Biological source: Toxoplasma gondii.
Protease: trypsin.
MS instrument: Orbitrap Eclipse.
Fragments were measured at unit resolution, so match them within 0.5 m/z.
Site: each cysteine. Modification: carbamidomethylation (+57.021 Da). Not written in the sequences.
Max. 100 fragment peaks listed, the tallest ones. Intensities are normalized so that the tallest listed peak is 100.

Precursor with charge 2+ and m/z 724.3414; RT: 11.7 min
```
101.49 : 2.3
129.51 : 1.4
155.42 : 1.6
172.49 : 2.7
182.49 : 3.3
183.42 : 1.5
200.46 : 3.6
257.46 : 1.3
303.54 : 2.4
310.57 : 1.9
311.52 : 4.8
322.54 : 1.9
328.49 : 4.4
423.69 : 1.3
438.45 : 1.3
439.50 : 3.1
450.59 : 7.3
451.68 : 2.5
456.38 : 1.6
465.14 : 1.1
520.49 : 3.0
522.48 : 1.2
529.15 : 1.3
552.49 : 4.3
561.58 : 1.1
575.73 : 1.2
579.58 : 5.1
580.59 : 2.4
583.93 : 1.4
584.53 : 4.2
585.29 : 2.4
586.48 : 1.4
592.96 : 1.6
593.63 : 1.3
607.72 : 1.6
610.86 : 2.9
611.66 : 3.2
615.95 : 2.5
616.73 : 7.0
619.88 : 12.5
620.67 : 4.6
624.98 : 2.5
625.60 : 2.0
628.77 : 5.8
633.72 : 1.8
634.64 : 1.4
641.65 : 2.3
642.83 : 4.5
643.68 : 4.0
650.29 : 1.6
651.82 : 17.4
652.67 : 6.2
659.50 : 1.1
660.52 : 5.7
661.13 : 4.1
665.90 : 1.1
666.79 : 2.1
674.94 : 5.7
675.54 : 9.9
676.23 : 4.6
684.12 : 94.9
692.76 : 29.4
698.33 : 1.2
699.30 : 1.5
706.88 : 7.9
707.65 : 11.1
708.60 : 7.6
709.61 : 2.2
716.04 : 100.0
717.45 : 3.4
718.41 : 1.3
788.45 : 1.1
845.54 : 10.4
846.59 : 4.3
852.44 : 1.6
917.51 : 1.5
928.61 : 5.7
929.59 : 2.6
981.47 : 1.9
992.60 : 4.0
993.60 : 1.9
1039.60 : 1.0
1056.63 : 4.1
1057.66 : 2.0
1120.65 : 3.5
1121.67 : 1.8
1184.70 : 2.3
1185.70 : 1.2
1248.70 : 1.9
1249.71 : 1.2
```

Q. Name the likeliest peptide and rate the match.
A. QAQQM[Oxidation]HEEFRK
Estimated probability: 0.99

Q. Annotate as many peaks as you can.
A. {"y6": 845.54, "y3": 450.59, "y10^2+": 660.52, "y4": 579.58, "b3-NH3": 311.52, "b3": 328.49, "y6 iso1": 846.59, "y7": 992.60, "b2": 200.46, "y8": 1120.65, "b2-H2O": 182.49, "b4-NH3": 439.50, "a2": 172.49, "y3 iso1": 451.68, "y9^2+": 624.98, "y4 iso1": 580.59, "y2": 303.54, "y7 iso1": 993.60, "y8 iso1": 1121.67}

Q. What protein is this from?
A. Transmembrane protein (TGME49_311230, A0A125YPQ0), residues 3652 to 3662.

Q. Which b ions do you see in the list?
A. b2 and b3.